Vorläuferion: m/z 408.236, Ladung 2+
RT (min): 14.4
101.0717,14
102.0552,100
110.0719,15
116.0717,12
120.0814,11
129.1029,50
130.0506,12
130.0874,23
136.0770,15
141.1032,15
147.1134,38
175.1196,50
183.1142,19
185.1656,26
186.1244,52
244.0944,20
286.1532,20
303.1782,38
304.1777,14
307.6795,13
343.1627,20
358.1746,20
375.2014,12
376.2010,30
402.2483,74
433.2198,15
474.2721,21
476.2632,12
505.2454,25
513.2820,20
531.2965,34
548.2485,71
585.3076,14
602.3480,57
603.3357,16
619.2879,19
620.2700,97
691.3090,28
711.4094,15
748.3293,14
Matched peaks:
mz,ion
147.1134,y1 +K
602.3480,y5
129.1029,y1-H2O
130.0874,y1-NH3
186.1244,a2
101.0717,imm Q
Rank 1: NVDQVIK
How sure: very likely
Mods: none; Chemical formula: C35H62N10O12; Matched intensity: 20%; Backbone bonds with an ion: 2 of 6; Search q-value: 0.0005; Source protein: Large ribosomal subunit protein mL60 (MRPL31, P14063); Taxon: Saccharomyces cerevisiae

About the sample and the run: The sample was taken from Saccharomyces cerevisiae. Proteolysis was carried out with trypsin. Ion dissociation was performed by HCD.